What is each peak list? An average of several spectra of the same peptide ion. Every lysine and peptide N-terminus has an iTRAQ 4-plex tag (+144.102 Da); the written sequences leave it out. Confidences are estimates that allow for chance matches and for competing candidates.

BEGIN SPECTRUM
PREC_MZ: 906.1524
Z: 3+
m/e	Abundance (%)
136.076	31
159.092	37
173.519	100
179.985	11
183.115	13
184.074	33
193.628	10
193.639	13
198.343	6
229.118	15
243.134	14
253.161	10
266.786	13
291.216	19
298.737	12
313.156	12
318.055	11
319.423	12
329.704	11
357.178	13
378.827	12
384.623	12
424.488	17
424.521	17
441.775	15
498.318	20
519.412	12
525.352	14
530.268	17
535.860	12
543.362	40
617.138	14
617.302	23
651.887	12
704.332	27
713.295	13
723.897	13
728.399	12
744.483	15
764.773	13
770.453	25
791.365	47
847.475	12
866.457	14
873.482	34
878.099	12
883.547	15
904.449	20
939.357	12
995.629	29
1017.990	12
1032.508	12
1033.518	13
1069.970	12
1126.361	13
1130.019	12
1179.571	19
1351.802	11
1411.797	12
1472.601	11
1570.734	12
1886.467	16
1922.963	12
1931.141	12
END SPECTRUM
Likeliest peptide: LLTAPELILDQWFQLSSSGPNSR
How sure: probable, 90%
Theoretical neutral mass: 2715.4354 Da
Explained intensity: 29%
Backbone bonds with an ion: 10 of 22
Residues whose order the peaks leave open: L1-A4, P5-I8, L9-Q11, G19-R23
Annotated peaks:
- imm. W, 159.092
- int(LDQ), 357.178
- b4-H2O, 525.352
- y5, 530.268
- b4, 543.362
- y6, 617.302
- y7, 704.332
- y8, 791.365
- y9, 904.449
- b8, 995.629
- y10, 1032.508
- y10 iso1, 1033.518
- y11, 1179.571
- b11, 1351.802

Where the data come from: organism=Plasmodium falciparum. How were the ions fragmented? By HCD.